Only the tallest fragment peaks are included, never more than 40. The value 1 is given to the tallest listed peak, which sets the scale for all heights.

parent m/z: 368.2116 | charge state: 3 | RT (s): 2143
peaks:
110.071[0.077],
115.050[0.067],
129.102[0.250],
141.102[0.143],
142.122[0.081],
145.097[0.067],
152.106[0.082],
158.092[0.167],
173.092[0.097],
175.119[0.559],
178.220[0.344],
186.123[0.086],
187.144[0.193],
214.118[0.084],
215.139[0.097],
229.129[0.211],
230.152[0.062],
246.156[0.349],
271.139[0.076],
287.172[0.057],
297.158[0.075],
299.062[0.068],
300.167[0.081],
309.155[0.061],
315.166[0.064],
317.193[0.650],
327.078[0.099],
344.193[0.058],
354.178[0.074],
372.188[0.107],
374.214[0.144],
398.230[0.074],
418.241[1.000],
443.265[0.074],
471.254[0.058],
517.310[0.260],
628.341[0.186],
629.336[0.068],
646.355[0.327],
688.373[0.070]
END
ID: LTK[GG]EVTAAR
Est. probability: 0.99
PTMs: a diglycine remnant of ubiquitin on K3; Precursor mass error: -1.1 ppm; Bonds covered: 7 of 8
Marked peaks:
y4 418.241
y3 317.193
y1 175.119
y2 246.156
y6 646.355
y5 517.310
y2-17 229.129
a2 187.144
y6-18 628.341
y1-17 158.092
internal K[GG]E 372.188
internal TA 173.092
b2 215.139
y3-17 300.167
internal K[GG]E-18 354.178
internal TA-28 145.097
y6-17^2+ 315.166
internal TK[GG] 344.193
internal K[GG]EV 471.254

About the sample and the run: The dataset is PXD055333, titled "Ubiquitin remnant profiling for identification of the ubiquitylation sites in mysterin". Taxon: Homo sapiens. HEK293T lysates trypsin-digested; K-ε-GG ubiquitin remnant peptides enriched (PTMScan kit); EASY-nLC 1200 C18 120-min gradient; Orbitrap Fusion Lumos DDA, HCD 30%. Sample details: strain: HEK293T; material: cells; genotype: mysterin RING finger mutant (H4014N) overexpression; extract: K-ε-GG ubiquitin remnant peptide enrichment. Proteolysis was carried out with trypsin. Measured on Orbitrap Fusion Lumos (HCD).